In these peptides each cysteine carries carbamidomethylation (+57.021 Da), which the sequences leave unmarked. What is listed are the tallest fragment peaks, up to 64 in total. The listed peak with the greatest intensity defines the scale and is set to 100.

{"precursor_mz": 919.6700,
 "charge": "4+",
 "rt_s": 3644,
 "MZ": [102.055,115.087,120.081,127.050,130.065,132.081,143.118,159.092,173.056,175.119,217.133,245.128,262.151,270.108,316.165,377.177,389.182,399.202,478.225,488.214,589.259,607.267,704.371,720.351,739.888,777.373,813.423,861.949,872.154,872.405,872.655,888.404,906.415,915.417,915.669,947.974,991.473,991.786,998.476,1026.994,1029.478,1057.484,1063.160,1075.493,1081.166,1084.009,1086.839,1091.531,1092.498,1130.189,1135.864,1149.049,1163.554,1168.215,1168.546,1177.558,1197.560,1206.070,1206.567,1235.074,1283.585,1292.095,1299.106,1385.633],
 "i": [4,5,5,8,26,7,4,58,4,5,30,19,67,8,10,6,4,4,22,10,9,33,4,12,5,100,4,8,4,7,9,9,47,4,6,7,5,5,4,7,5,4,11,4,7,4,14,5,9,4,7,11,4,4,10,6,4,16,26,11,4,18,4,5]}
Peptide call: GDPFATLSARPSTQPRPDSWGEDNWEGLETDSR isolated at M+1
Confidence: low, 60%
Alternative assignments: GDPFATLSARPSTQPRPDSWGEDN[Deamidated]WEGLETDSR - very low, 30%
Deamidation and a 13C precursor both add about 1 Da.
From protein: N-terminal kinase-like protein (SCYL1, Q96KG9)
Location: 736-768
Annotation, assuming the first: imm(E) = 102.06, imm(F) = 120.08, imm(W) = 159.09, b(2) = 173.06, y(1) = 175.12, internal PF-CO = 217.13, internal PF = 245.13, y(2) = 262.15, b(3) = 270.11, internal PFA = 316.17, y(3) = 377.18, y(4) = 478.23, b(5) = 488.21, b(6) = 589.26, y(5) = 607.27, y(6) = 720.35, y(7) = 777.37, y(8)-H2O = 888.40, y(8) = 906.42, b(18)(2+) = 947.97, y(26)(3+) = 991.79, y(27)(3+) = 1029.48, y(28)(3+) = 1063.16, y(29)(3+) = 1086.84, y(9) = 1092.50, y(30)(3+) = 1135.86, y(31)(3+) = 1168.22, b(22)-H2O(2+) = 1168.55, b(22)(2+) = 1177.56, b(23)(2+) = 1235.07, b(24)-NH3(2+) = 1283.59, b(24)(2+) = 1292.10

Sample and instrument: The biological material was derived from Homo sapiens. The protein sample was treated with trypsin for digestion. Fragmented using HCD.